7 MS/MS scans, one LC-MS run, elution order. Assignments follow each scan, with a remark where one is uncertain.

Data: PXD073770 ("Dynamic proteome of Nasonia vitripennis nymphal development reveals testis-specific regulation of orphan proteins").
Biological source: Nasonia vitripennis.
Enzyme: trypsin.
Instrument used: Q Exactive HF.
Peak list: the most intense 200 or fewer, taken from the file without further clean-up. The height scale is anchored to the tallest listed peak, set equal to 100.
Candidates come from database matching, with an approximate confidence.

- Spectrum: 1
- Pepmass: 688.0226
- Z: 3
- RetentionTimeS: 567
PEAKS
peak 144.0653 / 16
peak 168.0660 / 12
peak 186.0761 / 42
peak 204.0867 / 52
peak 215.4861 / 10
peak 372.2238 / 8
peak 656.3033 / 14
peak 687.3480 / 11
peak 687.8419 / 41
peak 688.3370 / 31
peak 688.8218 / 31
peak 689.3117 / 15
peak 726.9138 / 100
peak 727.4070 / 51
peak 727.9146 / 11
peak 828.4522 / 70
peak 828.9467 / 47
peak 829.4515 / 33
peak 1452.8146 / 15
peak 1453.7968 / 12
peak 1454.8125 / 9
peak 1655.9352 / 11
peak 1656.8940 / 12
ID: unidentified
Observed mass: 2061.046 Da

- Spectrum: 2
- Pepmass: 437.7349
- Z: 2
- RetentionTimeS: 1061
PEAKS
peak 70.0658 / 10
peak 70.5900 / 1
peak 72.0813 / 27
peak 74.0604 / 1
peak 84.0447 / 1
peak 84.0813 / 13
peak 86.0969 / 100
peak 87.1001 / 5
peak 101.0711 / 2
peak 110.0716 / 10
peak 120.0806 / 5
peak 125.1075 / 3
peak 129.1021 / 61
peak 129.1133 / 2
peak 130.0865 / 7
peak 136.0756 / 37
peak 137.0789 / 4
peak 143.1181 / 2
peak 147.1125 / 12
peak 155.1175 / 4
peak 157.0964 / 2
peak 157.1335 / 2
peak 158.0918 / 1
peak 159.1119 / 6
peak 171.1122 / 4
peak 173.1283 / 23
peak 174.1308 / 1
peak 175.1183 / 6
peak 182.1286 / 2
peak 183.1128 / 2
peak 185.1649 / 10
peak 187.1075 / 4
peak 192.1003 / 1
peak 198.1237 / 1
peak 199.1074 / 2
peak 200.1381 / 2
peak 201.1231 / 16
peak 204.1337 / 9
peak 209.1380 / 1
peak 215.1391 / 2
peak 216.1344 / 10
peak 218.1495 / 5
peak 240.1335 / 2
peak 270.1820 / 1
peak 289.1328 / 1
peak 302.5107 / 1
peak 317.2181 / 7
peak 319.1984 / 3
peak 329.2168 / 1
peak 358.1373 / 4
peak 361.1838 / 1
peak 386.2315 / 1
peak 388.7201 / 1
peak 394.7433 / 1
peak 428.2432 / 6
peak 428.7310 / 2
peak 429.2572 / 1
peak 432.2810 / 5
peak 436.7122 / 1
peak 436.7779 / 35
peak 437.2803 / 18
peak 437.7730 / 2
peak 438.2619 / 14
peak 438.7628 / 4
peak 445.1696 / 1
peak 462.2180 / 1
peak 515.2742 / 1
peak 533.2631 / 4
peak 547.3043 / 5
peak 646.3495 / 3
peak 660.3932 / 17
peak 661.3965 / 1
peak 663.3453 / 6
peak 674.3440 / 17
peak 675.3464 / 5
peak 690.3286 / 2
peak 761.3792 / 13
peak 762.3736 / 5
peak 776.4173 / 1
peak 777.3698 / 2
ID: LSGGDQLGK (0.85)
Explained intensity: 50% | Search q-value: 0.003 | Observed mass: 873.455 Da
Annotated peaks:
  147.1125 y1 +K
  204.1337 y2 +G
  317.2181 y3 +L
  674.3440 y7
  761.3792 y8 +S
  201.1231 b2 +LS
  129.1021 y1-H2O
  130.0865 y1-NH3
  187.1075 y2-NH3
  183.1128 b2-H2O
  240.1335 b3-H2O
  173.1283 a2
  428.7310 parent-H2O²⁺
  143.1181 internal LG-CO
  171.1122 internal LG
  358.1373 internal GGDQ
  84.0447 imm. Q-NH3
  84.0813 imm. K-NH3
  86.0969 imm. L/I
  101.0711 imm. Q
  87.1001 imm. L/I isotope
  174.1308 a2 isotope
  675.3464 y7 isotope

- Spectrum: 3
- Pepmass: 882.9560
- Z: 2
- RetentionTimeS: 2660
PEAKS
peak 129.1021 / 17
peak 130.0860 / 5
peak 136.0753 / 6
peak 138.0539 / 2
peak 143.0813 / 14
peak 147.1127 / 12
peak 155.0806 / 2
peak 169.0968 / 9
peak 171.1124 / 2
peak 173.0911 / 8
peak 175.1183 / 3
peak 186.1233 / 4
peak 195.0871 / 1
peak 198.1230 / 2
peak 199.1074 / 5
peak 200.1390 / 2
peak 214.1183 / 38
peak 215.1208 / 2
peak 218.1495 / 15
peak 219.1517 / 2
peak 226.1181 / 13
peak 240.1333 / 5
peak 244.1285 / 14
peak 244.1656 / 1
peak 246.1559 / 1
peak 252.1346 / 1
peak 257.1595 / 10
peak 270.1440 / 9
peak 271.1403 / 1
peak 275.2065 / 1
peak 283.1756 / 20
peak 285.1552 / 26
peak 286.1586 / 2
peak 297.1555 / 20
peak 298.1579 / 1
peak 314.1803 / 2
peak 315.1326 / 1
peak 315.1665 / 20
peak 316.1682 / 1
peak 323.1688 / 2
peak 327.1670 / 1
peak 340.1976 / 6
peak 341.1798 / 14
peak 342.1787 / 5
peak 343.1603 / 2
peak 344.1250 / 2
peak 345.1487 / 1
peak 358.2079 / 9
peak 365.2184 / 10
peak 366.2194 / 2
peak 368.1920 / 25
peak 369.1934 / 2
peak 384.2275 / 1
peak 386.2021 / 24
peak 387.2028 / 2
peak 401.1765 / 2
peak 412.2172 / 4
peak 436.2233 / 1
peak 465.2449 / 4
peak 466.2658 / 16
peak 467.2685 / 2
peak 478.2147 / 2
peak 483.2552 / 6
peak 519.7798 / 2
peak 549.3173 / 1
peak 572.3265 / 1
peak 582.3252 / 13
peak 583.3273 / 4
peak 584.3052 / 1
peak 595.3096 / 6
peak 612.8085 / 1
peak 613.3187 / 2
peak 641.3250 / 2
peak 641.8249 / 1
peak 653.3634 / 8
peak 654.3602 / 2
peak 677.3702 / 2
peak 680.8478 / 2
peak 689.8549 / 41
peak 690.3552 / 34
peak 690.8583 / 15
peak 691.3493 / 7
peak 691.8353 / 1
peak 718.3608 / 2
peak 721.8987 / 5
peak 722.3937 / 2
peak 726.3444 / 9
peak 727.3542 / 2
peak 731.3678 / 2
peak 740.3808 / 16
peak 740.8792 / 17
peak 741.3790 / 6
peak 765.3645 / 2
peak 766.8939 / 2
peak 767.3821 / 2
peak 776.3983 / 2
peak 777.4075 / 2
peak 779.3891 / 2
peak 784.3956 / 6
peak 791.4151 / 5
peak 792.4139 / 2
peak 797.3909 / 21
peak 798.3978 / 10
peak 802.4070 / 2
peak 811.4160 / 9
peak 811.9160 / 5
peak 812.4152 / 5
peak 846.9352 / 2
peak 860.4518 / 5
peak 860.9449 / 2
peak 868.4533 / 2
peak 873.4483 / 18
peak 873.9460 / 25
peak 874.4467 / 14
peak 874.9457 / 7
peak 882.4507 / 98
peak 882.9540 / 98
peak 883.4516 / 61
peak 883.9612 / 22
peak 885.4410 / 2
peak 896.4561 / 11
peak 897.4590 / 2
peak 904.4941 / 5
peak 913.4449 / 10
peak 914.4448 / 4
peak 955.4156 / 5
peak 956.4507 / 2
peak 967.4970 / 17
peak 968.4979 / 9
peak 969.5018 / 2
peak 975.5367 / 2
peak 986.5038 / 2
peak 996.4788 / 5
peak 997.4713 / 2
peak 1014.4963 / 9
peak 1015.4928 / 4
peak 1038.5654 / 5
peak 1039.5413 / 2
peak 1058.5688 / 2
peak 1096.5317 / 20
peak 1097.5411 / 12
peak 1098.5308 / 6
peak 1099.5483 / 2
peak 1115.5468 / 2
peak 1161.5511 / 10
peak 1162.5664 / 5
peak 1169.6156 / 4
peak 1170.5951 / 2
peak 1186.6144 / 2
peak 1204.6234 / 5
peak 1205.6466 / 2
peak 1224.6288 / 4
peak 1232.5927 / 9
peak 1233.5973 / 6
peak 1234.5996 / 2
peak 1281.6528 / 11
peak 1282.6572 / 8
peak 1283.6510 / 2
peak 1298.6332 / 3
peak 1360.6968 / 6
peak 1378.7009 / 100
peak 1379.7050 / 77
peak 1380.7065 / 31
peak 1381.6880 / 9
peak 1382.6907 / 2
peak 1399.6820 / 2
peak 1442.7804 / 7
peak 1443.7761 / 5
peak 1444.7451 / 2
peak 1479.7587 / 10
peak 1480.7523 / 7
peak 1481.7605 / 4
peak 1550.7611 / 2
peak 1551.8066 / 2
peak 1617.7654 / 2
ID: no reliable match
Observed mass: 1763.897 Da
A peptide near this m/z would explain some peaks: AAAATPGKEAVAMETFAK (2+, m/z 882.45): b2 143.0813, y1 147.1127, b3 214.1183, y2 218.1495, b4 285.1552, y3 365.2184, b5 386.2021, y4 466.2658, b6 483.2552, y5 595.3096, y6 726.3444, y7 797.3909, b10 868.4533, y8 896.4561, y9 967.4970, y10 1096.5317, y11 1224.6288, y12 1281.6528, b14 1298.6332, y13 1378.7009, b15 1399.6820, y14 1479.7587

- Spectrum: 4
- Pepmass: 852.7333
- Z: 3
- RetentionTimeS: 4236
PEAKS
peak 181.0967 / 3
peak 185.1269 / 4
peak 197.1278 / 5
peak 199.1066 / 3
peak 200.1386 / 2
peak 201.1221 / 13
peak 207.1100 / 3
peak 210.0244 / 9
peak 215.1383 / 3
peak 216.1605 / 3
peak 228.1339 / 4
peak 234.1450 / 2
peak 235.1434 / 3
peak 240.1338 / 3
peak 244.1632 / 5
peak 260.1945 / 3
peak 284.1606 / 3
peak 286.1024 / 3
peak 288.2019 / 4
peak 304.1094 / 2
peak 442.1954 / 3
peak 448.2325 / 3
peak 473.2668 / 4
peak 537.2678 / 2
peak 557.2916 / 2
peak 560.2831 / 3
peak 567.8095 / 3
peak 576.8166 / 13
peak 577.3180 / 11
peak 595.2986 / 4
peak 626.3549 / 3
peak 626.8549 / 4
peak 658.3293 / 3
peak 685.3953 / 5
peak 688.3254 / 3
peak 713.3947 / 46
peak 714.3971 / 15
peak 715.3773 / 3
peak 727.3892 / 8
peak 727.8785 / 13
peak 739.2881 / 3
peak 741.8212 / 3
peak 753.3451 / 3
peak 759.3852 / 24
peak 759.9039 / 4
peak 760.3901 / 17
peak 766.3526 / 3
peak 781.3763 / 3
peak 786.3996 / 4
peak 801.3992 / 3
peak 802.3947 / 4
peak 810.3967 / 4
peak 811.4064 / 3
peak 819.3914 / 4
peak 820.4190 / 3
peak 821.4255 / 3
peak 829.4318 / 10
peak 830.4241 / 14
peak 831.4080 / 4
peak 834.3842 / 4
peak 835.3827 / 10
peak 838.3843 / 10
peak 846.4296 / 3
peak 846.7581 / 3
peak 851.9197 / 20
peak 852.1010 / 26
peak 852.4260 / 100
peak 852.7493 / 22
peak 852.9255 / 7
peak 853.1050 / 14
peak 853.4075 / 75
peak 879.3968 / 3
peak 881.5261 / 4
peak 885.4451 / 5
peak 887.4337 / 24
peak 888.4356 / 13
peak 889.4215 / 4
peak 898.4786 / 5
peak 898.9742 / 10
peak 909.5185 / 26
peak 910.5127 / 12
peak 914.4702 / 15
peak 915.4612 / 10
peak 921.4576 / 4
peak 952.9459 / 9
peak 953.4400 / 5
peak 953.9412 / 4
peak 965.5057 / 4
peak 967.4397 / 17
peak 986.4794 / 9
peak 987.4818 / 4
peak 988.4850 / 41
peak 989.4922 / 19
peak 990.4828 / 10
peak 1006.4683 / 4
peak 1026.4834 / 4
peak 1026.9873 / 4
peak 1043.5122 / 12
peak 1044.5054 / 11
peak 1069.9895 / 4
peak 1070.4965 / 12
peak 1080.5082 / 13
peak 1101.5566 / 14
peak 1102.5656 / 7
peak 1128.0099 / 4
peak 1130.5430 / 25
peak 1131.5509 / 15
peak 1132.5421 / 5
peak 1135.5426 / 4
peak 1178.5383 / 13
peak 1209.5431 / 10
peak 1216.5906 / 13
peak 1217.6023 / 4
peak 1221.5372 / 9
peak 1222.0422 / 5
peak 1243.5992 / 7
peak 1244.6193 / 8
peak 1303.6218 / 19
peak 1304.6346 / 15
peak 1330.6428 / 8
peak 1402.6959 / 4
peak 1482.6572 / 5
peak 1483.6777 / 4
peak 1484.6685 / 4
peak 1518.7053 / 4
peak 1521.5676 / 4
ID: unknown
Observed mass: 2555.178 Da

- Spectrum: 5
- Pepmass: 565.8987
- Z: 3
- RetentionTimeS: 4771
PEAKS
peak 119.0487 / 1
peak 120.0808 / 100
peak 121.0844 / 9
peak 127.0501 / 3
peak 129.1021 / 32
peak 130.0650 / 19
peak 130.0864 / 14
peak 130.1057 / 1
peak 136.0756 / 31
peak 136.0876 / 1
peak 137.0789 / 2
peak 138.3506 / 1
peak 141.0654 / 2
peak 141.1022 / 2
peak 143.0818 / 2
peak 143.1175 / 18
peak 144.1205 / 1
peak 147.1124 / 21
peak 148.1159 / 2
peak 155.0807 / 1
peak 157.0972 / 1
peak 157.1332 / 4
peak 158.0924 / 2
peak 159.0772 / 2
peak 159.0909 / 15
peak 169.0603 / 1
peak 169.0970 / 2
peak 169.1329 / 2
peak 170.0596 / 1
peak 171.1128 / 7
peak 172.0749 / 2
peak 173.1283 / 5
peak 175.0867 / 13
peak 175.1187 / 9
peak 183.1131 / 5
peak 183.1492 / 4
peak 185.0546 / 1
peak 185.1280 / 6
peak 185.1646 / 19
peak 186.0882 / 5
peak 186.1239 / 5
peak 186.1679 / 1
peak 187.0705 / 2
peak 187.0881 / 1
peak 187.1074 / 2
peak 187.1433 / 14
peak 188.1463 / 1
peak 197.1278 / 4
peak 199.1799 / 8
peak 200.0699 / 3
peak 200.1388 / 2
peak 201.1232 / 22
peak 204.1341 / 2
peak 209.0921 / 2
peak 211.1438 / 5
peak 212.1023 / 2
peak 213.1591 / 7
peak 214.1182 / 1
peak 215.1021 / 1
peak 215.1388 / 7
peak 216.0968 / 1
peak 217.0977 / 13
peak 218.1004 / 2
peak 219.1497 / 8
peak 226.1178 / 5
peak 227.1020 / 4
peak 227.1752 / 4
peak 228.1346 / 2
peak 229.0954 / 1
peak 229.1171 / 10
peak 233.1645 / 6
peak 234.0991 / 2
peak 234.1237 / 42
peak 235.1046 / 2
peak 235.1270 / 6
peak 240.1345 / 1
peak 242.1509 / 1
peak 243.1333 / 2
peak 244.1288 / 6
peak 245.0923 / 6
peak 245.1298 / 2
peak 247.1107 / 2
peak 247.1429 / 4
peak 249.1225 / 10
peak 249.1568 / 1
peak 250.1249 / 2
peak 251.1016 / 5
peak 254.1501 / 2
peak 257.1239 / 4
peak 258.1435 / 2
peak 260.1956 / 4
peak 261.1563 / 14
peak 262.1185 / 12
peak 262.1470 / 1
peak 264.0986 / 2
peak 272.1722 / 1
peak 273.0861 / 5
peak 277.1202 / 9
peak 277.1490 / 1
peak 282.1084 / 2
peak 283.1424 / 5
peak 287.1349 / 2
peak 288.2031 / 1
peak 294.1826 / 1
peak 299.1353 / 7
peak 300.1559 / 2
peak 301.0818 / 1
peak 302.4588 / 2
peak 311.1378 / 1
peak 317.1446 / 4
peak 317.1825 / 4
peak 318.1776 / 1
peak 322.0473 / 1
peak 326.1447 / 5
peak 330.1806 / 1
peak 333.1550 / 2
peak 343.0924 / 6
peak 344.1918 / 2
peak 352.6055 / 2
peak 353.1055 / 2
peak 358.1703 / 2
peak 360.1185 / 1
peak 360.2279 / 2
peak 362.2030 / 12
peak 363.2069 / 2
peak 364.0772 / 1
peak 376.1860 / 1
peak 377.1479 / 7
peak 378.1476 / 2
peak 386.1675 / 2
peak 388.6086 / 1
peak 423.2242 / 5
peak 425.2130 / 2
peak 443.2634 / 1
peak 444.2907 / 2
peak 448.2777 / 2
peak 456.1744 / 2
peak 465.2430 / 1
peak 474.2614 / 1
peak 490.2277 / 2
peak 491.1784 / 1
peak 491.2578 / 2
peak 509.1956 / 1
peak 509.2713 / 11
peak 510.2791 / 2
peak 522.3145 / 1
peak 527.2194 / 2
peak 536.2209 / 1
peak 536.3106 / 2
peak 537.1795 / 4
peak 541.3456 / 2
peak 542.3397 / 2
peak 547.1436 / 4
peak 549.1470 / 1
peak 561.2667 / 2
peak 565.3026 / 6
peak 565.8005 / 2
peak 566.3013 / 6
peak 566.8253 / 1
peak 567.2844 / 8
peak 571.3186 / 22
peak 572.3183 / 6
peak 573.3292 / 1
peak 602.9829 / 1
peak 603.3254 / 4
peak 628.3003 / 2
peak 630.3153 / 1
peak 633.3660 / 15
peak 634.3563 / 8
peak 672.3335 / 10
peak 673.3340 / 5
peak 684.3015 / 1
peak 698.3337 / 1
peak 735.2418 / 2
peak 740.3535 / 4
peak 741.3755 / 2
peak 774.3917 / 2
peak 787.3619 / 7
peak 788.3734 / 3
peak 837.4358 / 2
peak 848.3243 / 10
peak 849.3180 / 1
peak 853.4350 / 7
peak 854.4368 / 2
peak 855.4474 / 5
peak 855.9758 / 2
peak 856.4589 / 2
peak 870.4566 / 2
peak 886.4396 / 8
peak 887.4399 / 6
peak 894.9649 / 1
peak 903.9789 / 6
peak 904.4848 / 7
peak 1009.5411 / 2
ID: no peptide assigned
Observed mass: 1694.674 Da

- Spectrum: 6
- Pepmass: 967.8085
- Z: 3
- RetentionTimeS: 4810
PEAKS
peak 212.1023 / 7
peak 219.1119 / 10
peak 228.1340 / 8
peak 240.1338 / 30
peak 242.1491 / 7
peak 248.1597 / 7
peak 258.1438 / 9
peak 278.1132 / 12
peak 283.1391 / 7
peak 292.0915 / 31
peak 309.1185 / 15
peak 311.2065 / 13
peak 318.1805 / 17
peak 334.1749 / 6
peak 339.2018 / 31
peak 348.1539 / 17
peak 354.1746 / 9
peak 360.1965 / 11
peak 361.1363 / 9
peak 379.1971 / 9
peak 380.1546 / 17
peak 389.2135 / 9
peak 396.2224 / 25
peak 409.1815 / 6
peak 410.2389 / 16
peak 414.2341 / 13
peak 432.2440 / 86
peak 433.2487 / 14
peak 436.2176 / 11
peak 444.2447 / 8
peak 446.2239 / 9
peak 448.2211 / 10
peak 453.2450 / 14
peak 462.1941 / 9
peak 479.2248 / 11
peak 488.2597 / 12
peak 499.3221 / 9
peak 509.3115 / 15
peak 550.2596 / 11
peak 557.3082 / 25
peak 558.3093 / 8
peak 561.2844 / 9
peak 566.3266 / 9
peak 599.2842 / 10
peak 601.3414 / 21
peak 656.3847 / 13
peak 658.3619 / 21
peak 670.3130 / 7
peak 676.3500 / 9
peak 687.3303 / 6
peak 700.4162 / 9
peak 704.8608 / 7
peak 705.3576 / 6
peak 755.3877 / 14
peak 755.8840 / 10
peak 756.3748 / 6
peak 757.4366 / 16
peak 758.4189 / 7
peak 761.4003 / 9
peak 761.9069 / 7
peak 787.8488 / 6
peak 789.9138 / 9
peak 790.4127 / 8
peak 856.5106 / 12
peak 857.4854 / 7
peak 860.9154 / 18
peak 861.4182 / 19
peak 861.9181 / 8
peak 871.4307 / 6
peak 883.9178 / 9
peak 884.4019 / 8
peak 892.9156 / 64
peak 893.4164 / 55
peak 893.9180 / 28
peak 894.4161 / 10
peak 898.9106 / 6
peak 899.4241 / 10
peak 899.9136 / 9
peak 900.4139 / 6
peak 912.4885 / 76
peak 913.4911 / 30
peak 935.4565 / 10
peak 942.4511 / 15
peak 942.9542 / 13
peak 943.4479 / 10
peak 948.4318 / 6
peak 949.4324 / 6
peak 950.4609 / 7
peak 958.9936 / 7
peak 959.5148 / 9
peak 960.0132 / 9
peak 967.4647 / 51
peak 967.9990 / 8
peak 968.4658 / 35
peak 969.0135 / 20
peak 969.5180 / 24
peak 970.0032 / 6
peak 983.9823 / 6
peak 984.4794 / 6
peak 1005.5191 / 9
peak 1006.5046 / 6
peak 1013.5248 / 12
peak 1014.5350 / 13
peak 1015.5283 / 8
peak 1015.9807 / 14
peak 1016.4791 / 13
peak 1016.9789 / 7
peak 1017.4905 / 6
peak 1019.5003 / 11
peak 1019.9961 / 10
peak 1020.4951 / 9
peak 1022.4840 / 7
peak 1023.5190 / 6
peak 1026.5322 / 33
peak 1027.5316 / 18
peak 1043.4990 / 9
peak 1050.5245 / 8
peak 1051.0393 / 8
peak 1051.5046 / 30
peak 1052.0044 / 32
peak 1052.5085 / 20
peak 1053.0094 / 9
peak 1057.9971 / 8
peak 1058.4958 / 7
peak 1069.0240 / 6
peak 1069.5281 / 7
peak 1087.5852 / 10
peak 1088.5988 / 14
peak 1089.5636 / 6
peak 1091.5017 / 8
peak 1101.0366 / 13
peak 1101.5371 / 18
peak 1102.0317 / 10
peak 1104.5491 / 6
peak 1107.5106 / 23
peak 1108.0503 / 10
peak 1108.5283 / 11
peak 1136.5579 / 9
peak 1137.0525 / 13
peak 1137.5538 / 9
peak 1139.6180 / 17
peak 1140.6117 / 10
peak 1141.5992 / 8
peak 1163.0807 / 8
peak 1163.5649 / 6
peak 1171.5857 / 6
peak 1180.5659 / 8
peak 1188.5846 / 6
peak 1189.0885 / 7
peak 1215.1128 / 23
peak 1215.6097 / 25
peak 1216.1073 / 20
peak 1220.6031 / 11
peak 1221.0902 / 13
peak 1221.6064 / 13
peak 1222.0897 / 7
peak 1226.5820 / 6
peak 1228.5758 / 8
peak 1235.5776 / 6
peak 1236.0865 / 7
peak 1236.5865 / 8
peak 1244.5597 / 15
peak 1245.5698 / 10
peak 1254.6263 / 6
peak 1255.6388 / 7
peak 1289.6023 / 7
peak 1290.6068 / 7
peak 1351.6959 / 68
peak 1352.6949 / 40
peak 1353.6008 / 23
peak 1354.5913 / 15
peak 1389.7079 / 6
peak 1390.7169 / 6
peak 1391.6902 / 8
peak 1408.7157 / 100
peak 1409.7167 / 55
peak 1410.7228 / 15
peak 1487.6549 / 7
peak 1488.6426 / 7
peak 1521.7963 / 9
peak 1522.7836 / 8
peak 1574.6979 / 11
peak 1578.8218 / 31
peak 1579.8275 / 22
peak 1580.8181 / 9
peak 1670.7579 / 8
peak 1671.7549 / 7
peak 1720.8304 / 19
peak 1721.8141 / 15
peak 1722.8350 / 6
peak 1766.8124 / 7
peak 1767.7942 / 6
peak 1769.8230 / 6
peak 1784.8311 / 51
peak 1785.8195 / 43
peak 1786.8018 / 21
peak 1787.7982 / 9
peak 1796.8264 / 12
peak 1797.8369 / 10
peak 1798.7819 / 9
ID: unidentified
Observed mass: 2900.404 Da

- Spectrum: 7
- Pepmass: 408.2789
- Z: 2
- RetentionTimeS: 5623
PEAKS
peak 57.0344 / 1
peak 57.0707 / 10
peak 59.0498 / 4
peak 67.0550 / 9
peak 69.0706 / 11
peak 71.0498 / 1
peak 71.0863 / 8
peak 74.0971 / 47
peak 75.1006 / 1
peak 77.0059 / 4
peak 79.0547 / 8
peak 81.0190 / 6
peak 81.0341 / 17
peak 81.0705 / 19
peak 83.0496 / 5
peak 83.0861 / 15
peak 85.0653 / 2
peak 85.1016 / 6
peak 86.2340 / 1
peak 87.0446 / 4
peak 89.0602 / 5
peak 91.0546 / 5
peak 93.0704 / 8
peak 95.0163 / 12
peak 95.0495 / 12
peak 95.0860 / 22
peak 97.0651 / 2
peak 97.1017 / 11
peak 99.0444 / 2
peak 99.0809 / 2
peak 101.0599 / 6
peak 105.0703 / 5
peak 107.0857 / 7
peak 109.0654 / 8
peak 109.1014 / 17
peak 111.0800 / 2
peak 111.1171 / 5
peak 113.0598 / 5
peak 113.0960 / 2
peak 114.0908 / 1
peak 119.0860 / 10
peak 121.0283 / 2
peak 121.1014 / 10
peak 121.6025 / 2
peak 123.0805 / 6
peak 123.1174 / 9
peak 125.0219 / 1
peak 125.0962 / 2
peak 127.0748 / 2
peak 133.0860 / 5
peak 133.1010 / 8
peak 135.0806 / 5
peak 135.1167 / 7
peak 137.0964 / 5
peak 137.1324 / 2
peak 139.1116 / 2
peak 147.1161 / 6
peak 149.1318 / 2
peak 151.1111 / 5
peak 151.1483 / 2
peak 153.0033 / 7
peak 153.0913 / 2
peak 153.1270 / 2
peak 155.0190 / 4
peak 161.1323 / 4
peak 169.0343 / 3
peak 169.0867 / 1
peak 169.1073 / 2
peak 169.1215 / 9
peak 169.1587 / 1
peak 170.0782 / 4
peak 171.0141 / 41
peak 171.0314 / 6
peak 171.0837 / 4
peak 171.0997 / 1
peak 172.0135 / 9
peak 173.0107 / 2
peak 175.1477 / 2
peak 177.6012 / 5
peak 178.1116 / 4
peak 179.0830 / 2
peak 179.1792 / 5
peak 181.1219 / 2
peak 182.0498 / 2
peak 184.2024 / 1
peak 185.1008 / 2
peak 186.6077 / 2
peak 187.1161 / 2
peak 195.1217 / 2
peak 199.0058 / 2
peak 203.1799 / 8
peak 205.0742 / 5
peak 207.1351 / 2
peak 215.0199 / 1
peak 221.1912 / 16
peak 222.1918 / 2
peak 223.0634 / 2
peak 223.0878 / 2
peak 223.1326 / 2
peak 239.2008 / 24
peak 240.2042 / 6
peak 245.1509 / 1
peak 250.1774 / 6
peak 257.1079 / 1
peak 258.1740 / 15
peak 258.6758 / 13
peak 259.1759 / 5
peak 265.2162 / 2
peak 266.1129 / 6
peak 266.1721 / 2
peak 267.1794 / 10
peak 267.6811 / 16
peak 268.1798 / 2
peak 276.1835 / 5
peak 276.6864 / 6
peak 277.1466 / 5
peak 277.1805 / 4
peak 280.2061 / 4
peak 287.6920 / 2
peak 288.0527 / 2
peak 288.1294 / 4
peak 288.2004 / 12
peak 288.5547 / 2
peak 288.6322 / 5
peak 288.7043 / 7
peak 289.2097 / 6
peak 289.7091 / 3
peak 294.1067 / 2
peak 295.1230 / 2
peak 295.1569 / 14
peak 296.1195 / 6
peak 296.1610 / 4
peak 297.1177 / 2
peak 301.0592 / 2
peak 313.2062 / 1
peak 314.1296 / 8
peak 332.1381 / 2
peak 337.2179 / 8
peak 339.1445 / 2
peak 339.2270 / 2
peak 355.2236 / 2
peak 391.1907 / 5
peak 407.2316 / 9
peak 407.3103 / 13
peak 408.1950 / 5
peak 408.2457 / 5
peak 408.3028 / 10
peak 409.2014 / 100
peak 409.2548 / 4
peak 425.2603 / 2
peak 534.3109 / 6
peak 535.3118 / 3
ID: unidentified
Observed mass: 814.543 Da